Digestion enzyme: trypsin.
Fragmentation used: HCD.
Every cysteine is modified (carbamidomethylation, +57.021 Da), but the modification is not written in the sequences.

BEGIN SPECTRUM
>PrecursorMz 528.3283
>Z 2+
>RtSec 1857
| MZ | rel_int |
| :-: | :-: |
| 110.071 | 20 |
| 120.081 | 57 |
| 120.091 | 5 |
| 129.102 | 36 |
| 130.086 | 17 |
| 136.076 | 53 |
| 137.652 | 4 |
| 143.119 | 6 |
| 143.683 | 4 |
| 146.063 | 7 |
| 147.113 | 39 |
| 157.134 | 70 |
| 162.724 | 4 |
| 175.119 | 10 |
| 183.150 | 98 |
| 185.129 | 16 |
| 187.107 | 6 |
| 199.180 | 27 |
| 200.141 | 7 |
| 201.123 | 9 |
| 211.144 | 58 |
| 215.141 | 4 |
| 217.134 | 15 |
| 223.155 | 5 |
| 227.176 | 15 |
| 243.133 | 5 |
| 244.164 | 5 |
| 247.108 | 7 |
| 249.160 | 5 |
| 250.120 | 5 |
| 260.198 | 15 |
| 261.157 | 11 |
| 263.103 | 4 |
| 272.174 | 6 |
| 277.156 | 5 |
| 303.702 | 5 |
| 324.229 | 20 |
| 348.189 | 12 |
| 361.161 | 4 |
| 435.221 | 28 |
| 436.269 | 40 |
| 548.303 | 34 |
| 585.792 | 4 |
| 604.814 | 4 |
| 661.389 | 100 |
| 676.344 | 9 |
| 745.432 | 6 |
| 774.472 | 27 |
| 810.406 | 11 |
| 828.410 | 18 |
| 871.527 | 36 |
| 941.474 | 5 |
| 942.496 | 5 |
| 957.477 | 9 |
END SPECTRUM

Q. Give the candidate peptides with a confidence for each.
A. {"ALPIILSSNK": "99%"}

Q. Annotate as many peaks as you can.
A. y1-18 129.10, y1-17 130.09, y1 147.11, a2 157.13, internal-LP-28 183.15, b2 185.13, internal-II-28 199.18, internal-LS 201.12, internal-LP 211.14, internal-II 227.18, y2 261.16, internal-LPI 324.23, y3 348.19, y4 435.22, y8^2 436.27, y5 548.30, y6 661.39, y7 774.47, y8 871.53